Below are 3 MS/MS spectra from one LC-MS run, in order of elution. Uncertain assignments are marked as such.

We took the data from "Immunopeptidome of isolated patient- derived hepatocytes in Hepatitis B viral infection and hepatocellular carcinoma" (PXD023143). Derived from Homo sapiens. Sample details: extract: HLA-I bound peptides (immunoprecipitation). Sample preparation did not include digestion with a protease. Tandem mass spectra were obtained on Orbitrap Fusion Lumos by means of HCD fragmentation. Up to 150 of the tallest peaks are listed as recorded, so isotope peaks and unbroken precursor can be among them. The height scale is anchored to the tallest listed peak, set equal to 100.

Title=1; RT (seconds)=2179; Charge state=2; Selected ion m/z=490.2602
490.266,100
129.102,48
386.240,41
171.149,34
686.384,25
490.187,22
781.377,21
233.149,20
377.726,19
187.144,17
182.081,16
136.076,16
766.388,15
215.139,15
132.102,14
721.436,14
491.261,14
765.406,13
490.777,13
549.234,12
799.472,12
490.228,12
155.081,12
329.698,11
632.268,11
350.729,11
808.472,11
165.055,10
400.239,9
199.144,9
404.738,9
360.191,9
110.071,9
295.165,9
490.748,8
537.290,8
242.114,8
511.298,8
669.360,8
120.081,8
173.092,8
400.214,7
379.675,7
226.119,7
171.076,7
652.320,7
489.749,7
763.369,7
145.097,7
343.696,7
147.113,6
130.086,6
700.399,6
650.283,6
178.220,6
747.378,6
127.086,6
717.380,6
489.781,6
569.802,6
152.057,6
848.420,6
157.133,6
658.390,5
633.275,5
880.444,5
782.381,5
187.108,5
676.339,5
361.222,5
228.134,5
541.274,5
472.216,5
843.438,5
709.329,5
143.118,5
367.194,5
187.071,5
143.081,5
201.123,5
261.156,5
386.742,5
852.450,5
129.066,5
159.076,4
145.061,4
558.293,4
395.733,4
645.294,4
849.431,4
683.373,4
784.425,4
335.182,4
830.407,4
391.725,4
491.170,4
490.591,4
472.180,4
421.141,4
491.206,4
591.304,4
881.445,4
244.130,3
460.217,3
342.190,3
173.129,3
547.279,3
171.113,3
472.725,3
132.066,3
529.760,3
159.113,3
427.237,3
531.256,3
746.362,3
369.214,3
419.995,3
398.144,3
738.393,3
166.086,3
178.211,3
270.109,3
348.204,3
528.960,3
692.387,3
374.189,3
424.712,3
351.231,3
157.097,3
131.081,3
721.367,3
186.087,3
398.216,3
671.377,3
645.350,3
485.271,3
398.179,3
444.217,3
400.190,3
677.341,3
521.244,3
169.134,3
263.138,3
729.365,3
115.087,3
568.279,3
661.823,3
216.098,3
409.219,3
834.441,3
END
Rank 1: VVKSM[Oxidation]DATL
Chance of being right: 80%
Next best: anything else - 20%
Identified fragments: 132.102 = y1 | 171.149 = a2 | 199.144 = b2 | 215.139 = y2-H2O | 233.149 = y2 | 374.189 = b7++ | 424.712 = b8++ | 676.339 = b6 | 677.341 = b6 iso1 | 683.373 = b7-CH4SO | 717.380 = y7-CH4SO | 729.365 = b7-H2O | 747.378 = b7 | 763.369 = y7-H2O | 781.377 = y7 | 782.381 = y7 iso1 | 784.425 = b8-CH4SO | 830.407 = b8-H2O | 848.420 = b8 | 880.444 = y8 | 881.445 = y8 iso1

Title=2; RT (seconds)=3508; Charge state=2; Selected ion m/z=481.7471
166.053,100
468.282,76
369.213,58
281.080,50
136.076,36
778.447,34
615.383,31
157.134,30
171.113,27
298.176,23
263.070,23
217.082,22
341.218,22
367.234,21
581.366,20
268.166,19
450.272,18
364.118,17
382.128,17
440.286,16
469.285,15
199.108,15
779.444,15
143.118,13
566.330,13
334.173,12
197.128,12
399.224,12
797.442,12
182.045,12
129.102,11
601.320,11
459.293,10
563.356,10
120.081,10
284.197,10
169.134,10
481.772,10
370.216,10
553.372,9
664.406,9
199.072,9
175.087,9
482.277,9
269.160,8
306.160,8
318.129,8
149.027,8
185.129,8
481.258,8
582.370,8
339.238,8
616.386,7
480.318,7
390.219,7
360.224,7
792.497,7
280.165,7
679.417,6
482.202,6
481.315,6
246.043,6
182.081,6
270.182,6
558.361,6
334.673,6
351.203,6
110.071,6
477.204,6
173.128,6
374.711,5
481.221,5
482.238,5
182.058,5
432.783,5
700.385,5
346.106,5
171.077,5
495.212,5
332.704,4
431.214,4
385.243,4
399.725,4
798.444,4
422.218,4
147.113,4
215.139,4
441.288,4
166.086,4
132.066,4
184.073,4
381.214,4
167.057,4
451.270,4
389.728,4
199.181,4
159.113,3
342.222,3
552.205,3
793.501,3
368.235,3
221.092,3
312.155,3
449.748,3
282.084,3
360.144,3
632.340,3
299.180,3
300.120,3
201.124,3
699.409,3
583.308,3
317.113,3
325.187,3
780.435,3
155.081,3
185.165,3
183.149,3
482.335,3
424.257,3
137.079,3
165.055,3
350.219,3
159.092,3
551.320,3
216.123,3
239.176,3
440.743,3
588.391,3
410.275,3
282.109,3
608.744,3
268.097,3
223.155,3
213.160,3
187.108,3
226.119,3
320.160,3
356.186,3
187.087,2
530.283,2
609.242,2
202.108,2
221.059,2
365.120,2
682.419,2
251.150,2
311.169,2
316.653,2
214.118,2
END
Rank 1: VPTTTTVPM[Oxidation]
Chance of being right: 85%
Next best: anything else - 15%
Identified fragments: 166.053 = y1 | 167.057 = y1 iso1 | 169.134 = a2 | 197.128 = b2 | 199.108 = y2-CH4SO | 270.182 = a3 | 280.165 = b3-H2O | 298.176 = b3 | 299.180 = b3 iso1 | 381.214 = b4-H2O | 399.224 = b4 | 449.748 = precursor-CH4SO++ | 583.308 = b6-H2O | 601.320 = b6 | 700.385 = b7 | 797.442 = b8 | 798.444 = b8 iso1

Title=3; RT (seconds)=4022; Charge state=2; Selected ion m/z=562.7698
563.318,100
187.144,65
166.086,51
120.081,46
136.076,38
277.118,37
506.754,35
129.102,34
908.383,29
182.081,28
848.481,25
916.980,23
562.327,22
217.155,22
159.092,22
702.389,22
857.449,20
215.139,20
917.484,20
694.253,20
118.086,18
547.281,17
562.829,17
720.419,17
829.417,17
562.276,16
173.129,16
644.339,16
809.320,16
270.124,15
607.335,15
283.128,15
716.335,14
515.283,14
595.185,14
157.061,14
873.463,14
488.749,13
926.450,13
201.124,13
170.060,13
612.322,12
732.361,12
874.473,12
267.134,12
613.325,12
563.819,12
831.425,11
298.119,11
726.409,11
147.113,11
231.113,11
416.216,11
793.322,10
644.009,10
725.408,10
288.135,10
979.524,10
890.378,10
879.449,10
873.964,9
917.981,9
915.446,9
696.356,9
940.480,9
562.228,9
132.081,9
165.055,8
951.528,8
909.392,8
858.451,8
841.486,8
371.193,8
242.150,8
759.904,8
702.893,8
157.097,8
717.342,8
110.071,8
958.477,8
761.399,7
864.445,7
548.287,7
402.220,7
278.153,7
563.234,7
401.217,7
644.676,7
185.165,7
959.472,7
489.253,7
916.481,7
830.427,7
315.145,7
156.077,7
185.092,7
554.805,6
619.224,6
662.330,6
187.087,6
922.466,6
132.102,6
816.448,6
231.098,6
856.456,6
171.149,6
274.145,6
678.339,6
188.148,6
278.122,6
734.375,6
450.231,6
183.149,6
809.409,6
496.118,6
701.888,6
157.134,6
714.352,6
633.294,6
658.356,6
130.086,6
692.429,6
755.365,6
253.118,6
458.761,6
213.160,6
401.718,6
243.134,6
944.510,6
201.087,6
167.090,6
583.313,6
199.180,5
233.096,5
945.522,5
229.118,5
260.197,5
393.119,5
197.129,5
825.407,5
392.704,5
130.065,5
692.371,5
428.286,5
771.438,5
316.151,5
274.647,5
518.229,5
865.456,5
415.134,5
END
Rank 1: unknown